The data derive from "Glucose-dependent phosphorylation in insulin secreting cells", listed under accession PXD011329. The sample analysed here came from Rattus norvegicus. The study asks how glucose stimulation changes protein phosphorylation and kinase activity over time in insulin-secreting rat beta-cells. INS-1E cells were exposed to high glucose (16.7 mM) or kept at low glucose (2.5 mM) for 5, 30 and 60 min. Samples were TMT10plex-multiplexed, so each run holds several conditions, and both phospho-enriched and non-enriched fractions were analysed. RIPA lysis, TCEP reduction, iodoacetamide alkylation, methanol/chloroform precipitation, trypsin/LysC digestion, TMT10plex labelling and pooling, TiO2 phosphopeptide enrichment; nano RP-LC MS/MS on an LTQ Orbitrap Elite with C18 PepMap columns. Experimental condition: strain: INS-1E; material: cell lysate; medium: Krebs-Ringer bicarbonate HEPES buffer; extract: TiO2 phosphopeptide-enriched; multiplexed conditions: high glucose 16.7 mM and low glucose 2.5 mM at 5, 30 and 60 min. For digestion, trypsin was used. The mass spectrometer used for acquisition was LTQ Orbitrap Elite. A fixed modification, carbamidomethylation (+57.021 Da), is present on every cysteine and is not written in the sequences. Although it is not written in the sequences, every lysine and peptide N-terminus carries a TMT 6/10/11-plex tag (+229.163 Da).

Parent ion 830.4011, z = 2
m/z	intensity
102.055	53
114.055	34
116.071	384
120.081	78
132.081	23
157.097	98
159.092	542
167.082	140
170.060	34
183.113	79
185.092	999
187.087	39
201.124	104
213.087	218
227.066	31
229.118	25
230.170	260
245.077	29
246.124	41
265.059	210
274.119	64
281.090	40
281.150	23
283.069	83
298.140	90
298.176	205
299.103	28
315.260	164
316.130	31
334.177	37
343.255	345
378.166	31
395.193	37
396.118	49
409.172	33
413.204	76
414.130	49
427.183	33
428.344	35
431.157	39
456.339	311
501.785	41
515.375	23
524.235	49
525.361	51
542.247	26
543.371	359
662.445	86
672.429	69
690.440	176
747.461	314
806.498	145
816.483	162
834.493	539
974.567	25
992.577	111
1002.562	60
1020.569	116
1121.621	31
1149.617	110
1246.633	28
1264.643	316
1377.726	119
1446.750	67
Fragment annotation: {"imm E": 102.055, "y1+": 116.071, "imm F": 120.081, "imm W": 159.092, "int. LS-H2O": 183.113, "y2-H3PO4+": 185.092, "int. LS": 201.124, "int. ED-H2O": 227.066, "int. DL": 229.118, "whole tag": 230.170, "int. ED": 245.077, "int. SW-CO": 246.124, "y2-H2O+": 265.059, "int. SW": 274.119, "int. LS[Phospho]": 281.090, "y2+": 283.069, "y3-H3PO4+": 298.176, "a1+": 315.260, "int. WE": 316.130, "b1+": 343.255, "int. DLS[Phospho]": 396.118, "y4-H3PO4+": 413.204, "a2+": 428.344, "int. WED": 431.157, "b2+": 456.339, "a3+": 515.375, "b3-H2O+": 525.361, "y5-H3PO4+": 542.247, "b3+": 543.371, "a4+": 662.445, "b4-H2O+": 672.429, "b4+": 690.440, "b5+": 747.461, "a6+": 806.498, "b6-H2O+": 816.483, "b6+": 834.493, "a7+": 992.577, "b7-H2O+": 1002.562, "b7+": 1020.569, "a8+": 1121.621, "b8+": 1149.617, "b9-H2O+": 1246.633, "b9+": 1264.643, "b10+": 1377.726, "b11-H3PO4+": 1446.750}
Best candidate: ILSFGSWEDLS[Phospho]P (99%)
Modifications: phosphorylation on S11; Chemical formula: C71[13C]4H112N14[15N]O25P; Theoretical neutral mass: 1658.7796 Da; Precursor error: +4.8 ppm; Cleavages seen: 11 of 11; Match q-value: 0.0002; Species: Rattus norvegicus; Neutral mass: 1658.788 Da; Order taken from the database: none